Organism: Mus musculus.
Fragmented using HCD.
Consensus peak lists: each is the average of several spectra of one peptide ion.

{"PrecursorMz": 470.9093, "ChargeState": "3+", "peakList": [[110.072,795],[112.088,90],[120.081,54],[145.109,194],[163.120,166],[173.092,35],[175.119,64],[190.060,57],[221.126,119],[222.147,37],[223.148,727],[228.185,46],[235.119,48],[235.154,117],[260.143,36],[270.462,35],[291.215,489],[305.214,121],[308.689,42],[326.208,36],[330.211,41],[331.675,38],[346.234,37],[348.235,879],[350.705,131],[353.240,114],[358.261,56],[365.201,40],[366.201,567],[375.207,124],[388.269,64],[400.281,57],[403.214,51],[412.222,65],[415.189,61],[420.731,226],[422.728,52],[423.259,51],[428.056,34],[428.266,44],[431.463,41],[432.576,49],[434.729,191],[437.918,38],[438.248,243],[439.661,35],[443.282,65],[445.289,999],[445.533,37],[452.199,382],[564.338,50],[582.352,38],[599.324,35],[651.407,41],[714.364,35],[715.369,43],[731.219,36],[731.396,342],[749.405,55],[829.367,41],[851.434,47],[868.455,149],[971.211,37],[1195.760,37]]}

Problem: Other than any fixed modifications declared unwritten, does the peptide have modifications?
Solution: Yes. To be listed: an iTRAQ 4-plex tag on the N-terminus, phosphorylation on S3 and an iTRAQ 4-plex tag on K9.

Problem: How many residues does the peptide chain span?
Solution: Residues: 9.

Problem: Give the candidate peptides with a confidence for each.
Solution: [+144.1021]-VRS[+79.9663]FDHPGK[+144.1021] (confident, 99%)

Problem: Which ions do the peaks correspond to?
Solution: 291.215: y1+ | 348.235: y2+ | 445.289: y3+ | 223.148: y3++ | 582.352: y4+ | 422.728: y6++ | 400.281: b2+ | 714.364: b4+ | 829.367: b5+ | 415.189: b5++ | 428.266: y3-NH3+ | 564.338: y4-H2O+ | 235.154: b3-H3PO4++ | 308.689: b4-H3PO4++ | 731.396: b5-H3PO4+ | 366.201: b5-H3PO4++ | 868.455: b6-H3PO4+ | 434.729: b6-H3PO4++ | 438.248: precursor-H3PO4+++ | 235.119: int HP | 110.072: immonium H | 112.088: immonium R-NH3 | 120.081: immonium F | 145.109: whole tag